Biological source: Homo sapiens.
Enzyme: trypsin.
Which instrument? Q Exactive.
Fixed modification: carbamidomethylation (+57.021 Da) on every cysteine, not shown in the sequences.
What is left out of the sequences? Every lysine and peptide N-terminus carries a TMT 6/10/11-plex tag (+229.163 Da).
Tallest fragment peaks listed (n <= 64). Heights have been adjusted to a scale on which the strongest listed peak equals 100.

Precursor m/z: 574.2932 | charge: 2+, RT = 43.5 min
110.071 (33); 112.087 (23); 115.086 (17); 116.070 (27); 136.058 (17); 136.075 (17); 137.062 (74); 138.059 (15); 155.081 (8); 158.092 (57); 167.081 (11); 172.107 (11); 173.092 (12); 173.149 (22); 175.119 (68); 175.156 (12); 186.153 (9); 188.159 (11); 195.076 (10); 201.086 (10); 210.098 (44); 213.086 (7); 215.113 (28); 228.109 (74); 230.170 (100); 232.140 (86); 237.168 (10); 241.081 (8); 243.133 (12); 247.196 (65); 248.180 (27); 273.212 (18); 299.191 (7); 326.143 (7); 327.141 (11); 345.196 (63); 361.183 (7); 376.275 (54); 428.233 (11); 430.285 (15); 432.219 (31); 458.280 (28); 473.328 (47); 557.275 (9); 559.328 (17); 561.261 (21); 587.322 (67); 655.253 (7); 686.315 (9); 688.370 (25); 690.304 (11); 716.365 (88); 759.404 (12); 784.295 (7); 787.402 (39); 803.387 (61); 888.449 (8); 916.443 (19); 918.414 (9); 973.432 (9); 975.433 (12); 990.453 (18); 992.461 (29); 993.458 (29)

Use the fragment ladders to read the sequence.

The precursor has m/z 574.2932 and charge 2+, which gives a neutral mass of 1146.572 Da.

y series, reading in from the C-terminus, initial value water plus a proton (19.018):
y1 175.119: +156.101 = R
y2 232.140: +57.021 = G
y3 361.183: +129.043 = E
y4 432.219: +71.036 = A
y5 561.261: +129.042 = E
y6 690.304: +129.043 = E
y7 803.387: +113.083 = L/I
Remaining mass between the last y ion and MH+: 344.19 = D with the terminal +229.16

The b series goes from the N-terminus, and its starting value is a proton (1.007):
b1 345.196: +344.189 = D with the terminal +229.16
b2 458.280: +113.084 = L/I
b3 587.322: +129.042 = E
b4 716.365: +129.043 = E
b5 787.402: +71.037 = A
b6 916.443: +129.041 = E
Mass difference, last b ion to MH+ minus H2O: 213.13 = a gap (could be G + R, or N + V, in either order)

Spectrum assigned to DLEEAEGR (calc. 1146.572 Da). The masses do not tell L from I, so that choice is not read from the ladders.

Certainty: confident, 99%
Matched peaks: {"230.170": "intact tag", "716.365": "b4", "232.140": "y2", "175.119": "y1", "587.322": "b3", "345.196": "b1", "803.387": "y7", "158.092": "y1-NH3", "787.402": "b5", "432.219": "y4", "215.113": "y2-NH3", "458.280": "b2", "688.370": "a4", "112.087": "immonium R-NH3", "561.261": "y5", "916.443": "b6", "559.328": "a3", "430.285": "a2", "173.092": "EA-CO internal", "759.404": "a5", "243.133": "LE internal", "690.304": "y6", "201.086": "EA internal", "888.449": "a6", "361.183": "y3"}